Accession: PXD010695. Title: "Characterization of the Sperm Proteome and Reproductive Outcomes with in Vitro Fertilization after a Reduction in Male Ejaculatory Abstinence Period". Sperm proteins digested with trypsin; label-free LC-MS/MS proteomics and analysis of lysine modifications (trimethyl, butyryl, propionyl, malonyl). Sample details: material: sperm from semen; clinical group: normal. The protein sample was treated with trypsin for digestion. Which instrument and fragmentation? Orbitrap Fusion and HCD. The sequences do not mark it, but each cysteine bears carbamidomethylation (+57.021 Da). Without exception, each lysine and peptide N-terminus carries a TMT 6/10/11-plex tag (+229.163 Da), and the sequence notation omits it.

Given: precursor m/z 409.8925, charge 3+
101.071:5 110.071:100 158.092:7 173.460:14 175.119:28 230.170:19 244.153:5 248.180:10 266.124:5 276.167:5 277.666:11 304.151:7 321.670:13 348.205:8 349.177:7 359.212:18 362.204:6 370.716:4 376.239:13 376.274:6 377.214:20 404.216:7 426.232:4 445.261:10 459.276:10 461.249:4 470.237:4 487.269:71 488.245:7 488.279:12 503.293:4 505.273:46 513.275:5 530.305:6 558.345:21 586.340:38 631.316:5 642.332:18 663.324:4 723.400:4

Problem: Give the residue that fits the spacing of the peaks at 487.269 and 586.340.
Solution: With a residue mass of 99.068, valine (V) matches the gap of 99.071.

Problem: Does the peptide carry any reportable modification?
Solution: No.

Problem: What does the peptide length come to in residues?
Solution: Number of residues: 8.

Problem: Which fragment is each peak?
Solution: imm(Q) (101.071) | imm(H) (110.071) | y1-NH3 (158.092) | y1 (175.119) | tag ion (230.170) | int HQ (266.124) | y2 (276.167) | y5(2+) (321.670) | b1 (359.212) | b4(2+) (362.204) | y3 (377.214) | prec-NH3(3+) (404.216) | b5(2+) (426.232) | a2 (459.276) | b2 (487.269) | y4-NH3 (488.245) | y4 (505.273) | a3 (558.345) | b3 (586.340) | y5 (642.332) | b4 (723.400)

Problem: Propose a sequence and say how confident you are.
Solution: EQVHQTTR (99%)